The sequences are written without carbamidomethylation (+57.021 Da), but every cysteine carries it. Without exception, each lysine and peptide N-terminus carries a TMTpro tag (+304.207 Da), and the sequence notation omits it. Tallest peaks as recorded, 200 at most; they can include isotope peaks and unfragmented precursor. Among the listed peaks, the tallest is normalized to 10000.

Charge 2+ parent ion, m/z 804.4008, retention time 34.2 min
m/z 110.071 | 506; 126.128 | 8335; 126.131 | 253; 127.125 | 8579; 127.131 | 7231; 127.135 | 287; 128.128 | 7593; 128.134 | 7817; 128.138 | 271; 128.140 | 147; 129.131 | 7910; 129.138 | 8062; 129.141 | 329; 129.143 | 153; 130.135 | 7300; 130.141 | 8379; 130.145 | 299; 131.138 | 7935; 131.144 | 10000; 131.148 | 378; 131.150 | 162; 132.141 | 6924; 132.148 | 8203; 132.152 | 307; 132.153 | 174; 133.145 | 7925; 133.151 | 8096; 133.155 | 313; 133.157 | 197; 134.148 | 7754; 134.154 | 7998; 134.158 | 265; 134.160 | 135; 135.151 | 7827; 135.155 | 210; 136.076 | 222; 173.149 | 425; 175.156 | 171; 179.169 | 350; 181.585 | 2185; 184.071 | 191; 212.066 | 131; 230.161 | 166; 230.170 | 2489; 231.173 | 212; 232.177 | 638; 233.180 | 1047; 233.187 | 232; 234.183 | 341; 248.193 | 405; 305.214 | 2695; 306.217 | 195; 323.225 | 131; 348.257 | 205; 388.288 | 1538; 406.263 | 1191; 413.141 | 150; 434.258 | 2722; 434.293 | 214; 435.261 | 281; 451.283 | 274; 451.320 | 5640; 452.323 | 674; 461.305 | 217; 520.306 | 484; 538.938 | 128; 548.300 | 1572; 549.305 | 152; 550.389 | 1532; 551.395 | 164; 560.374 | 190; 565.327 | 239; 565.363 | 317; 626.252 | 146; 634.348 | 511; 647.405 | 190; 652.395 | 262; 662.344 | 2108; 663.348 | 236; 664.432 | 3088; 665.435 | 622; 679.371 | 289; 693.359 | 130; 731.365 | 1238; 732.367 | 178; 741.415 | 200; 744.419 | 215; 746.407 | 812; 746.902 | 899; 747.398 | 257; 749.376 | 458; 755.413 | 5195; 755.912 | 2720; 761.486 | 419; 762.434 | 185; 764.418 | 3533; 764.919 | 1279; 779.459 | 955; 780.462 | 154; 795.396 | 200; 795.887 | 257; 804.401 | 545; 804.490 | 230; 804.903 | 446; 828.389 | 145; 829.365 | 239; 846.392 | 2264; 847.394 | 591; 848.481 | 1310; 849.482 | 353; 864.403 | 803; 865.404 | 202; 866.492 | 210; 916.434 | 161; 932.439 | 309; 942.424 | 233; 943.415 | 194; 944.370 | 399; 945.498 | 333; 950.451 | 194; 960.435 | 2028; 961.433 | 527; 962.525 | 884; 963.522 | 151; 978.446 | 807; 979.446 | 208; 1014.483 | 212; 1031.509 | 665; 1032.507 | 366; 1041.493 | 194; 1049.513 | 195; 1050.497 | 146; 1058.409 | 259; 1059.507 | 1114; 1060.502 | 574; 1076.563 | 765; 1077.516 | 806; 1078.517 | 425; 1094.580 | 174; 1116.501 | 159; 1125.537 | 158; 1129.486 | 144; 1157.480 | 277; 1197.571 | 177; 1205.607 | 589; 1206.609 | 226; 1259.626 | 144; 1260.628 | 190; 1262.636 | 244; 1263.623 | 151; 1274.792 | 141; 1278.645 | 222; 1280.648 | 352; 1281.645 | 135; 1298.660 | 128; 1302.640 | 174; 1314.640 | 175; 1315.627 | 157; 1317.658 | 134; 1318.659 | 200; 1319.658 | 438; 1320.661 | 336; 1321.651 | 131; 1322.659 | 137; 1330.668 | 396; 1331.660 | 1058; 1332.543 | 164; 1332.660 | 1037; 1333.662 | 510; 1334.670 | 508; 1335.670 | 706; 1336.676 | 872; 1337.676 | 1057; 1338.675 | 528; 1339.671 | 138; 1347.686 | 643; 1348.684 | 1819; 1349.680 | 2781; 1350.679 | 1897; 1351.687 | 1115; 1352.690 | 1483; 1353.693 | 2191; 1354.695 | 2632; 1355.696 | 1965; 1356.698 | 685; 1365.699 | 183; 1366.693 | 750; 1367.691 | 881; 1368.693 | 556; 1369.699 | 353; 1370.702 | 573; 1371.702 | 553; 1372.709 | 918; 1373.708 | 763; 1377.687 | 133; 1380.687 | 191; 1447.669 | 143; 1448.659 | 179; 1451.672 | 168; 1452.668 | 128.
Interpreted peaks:
* 451.320 = y1
* 550.389 = y2
* 664.432 = y3
* 779.459 = y4
* 434.258 = b1
* 548.300 = b2
* 662.344 = b3
* 944.370 = b5
* 1058.409 = b6
* 1157.480 = b7
* 434.293 = y1-17
* 647.405 = y3-17
* 762.434 = y4-17
* 848.481 = y5-98
* 962.525 = y6-98
* 1076.563 = y7-98
* 731.365 = b4-98
* 846.392 = b5-98
* 960.435 = b6-98
* 1059.507 = b7-98
* 406.263 = a1
* 520.306 = a2
* 634.348 = a3
* 1129.486 = a7
* 755.413 = parent-98^2
* 795.396 = parent-18^2
* 795.887 = parent-17^2
* 804.401 = parent^2
* 305.214 = tag ion
* 126.128 = reporter
* 126.131 = reporter
* 127.125 = reporter
* 127.131 = reporter
* 127.135 = reporter
* 128.128 = reporter
* 128.134 = reporter
* 128.138 = reporter
* 128.140 = reporter
* 129.131 = reporter
* 129.138 = reporter
* 129.141 = reporter
* 129.143 = reporter
* 130.135 = reporter
* 130.141 = reporter
* 130.145 = reporter
* 131.138 = reporter
* 131.144 = reporter
* 131.148 = reporter
* 131.150 = reporter
* 132.141 = reporter
* 132.148 = reporter
* 132.152 = reporter
* 132.153 = reporter
* 133.145 = reporter
* 133.151 = reporter
* 133.155 = reporter
* 133.157 = reporter
* 134.148 = reporter
* 134.154 = reporter
* 134.158 = reporter
* 134.160 = reporter
* 135.151 = reporter
* 135.155 = reporter
* 306.217 = tag ion isotope
* 435.261 = b1 isotope
* 452.323 = y1 isotope
* 549.305 = b2 isotope
* 551.395 = y2 isotope
* 663.348 = b3 isotope
* 665.435 = y3 isotope
* 732.367 = b4-98 isotope
* 755.912 = parent-98^2 isotope
* 780.462 = y4 isotope
* 804.903 = parent^2 isotope
* 847.394 = b5-98 isotope
* 849.482 = y5-98 isotope
* 961.433 = b6-98 isotope
* 963.522 = y6-98 isotope
* 1060.502 = b7-98 isotope
Peptide: ENNS[+79.9663]DNVK (prob. 0.99)
Molecular formula: C51[13C]14H109N14[15N]4O26P
Monoisotopic mass: 1606.7849 Da
Bonds covered: 7 of 7
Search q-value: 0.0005
Protein: Phospholipid-transporting ATPase, putative (PF3D7_1223400, Q8I5I3)
Precursor neutral mass: 1606.787 Da

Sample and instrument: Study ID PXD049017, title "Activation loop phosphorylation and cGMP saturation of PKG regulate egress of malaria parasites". The sample material stems from Plasmodium falciparum 3D7. Experimental condition: strain: 3D7; material: schizonts; treatment: compound 2 for 2 h then washout for 15 min; extract: phosphopeptides (SMOAC TiO2 and Fe-NTA), high pH reversed-phase fraction; tmt mix: PKG-GFP control, pkg T695A and pkg T695E lines (rapamycin treated), 3 biological x 2 technical replicates; fraction: 4. Peptides were generated by digestion with trypsin. Spectra were recorded on Orbitrap Eclipse using HCD fragmentation.